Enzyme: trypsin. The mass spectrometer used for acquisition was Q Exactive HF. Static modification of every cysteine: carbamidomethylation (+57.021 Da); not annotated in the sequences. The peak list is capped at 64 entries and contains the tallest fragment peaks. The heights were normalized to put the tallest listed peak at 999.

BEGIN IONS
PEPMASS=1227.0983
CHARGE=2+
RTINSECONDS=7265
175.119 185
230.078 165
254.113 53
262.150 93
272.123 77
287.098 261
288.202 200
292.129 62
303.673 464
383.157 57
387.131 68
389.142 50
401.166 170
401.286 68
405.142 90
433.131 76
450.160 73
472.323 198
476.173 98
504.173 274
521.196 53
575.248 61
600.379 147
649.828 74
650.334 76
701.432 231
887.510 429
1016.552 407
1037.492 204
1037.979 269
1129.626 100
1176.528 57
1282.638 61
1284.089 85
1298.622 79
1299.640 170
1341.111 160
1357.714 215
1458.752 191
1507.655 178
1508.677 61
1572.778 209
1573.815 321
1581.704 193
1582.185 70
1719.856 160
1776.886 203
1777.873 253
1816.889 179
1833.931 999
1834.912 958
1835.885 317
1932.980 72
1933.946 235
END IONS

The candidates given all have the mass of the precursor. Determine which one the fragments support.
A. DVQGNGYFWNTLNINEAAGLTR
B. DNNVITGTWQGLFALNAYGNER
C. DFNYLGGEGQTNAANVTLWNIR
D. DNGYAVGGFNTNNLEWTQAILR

Option D.

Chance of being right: 99%
Interpreted peaks:
y1 175.119
b2 230.078
b3 287.098
y2 288.202
GYA internal 292.129
y3 401.286
b4-NH3 433.131
b4 450.160
y4 472.323
b5-NH3 504.173
b5 521.196
y5 600.379
y6 701.432
y7 887.510
y8 1016.552
y9 1129.626
y11 1357.714
y12 1458.752
y14 1719.856
y15 1776.886
y16-NH3 1816.889
y16 1833.931
y17 1932.980